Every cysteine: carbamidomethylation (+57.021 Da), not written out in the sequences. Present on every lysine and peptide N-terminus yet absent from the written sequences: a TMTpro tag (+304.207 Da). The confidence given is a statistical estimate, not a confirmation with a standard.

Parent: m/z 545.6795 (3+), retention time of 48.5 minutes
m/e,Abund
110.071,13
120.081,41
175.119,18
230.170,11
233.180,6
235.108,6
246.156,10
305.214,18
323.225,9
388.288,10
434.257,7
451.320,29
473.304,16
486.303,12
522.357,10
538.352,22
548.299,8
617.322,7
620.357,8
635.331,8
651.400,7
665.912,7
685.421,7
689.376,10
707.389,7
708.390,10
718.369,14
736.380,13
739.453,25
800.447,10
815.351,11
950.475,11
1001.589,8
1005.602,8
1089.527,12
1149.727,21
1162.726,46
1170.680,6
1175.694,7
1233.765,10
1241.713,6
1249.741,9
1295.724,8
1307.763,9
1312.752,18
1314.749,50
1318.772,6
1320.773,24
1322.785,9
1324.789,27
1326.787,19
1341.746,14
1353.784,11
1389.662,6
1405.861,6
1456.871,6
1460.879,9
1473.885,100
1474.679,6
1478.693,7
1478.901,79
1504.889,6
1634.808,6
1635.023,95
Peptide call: PAPFKPITR
Reliability: toss-up
What each peak is:
ion	m/z
y1 +R	175.119
y4 +PIT	486.303
y7 +PFK	1162.726
y8 +A	1233.765
b2 +PA	473.304
b5 +PFK	1149.727
prec	1635.023
imm F	120.081
cleaved tag	305.214

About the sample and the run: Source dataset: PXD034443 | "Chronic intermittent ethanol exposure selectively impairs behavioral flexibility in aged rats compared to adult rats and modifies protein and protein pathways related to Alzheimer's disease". The analysed material came from Rattus norvegicus. Sample details: material: hippocampus; time: young adult (8 weeks old at start); tmt mix: ethanol gavage and water gavage rats; fraction: 22. For digestion, trypsin was used. The data come from Q Exactive HF.